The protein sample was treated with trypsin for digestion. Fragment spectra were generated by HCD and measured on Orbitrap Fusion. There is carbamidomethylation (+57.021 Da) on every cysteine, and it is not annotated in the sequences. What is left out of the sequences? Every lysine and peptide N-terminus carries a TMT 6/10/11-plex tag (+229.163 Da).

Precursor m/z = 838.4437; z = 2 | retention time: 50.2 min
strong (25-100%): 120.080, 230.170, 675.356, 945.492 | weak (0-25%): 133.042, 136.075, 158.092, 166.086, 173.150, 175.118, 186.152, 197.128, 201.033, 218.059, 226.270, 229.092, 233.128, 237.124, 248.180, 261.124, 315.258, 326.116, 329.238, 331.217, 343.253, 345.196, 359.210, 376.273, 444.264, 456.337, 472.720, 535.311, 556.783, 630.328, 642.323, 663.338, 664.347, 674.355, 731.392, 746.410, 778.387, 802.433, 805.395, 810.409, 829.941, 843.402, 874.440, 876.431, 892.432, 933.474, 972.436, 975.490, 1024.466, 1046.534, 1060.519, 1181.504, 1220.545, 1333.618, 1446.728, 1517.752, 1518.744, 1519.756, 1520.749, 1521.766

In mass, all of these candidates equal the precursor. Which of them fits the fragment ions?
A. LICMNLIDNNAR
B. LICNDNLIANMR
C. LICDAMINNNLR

Answer C: LICDAMINNNLR. The matched b and y ions number 6 for A, 7 for B and 12 for C.

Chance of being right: 0.99
Annotated peaks: 133.04 = imm. C(cam), 158.09 = y1-17, 175.12 = y1, 230.17 = cleaved tag, 315.26 = a1, 343.25 = b1, 456.34 = b2, 630.33 = y5, 731.39 = b4, 802.43 = b5, 874.44 = y7, 933.47 = b6, 945.49 = y8, 1060.52 = y9, 1220.55 = y10, 1333.62 = y11